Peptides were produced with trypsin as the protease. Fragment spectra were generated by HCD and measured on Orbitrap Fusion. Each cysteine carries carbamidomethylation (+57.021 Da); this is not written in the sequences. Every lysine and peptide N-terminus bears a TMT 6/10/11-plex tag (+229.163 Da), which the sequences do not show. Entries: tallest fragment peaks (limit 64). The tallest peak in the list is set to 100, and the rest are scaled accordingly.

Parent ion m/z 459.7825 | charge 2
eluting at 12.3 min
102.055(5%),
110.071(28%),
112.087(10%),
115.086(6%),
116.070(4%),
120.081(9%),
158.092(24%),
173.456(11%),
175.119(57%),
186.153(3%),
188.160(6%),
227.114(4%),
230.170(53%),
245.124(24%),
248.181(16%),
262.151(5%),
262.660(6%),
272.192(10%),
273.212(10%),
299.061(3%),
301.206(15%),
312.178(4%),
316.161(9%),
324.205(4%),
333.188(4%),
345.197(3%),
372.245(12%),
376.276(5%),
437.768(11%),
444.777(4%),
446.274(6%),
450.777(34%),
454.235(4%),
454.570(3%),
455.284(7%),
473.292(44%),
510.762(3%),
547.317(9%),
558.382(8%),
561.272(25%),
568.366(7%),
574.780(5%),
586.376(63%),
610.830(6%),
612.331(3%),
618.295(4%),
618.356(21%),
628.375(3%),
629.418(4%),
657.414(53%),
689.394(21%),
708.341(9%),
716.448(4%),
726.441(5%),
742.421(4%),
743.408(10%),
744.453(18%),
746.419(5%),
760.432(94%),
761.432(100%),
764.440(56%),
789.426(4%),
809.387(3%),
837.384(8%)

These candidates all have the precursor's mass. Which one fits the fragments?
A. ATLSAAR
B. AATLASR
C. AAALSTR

B. The b and y ion matches total 4 for A, 11 for B and 6 for C.

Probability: 99%
Labelled peaks:
  586.38 b4+
  175.12 y1+
  230.17 intact tag
  657.41 b5+
  473.29 b3+
  450.78 precursor-H2O++
  158.09 y1-NH3+
  245.12 y2-NH3+
  618.36 y6+
  301.21 b1+
  372.25 b2+
  112.09 Imm-R-NH3
  273.21 a1+
  316.16 y3-NH3+
  547.32 y5+
  558.38 a4+
  455.28 b3-H2O+
  568.37 b4-H2O+
  446.27 y4+
  262.15 y2+
  726.44 b6-H2O+
  629.42 a5+
  333.19 y3+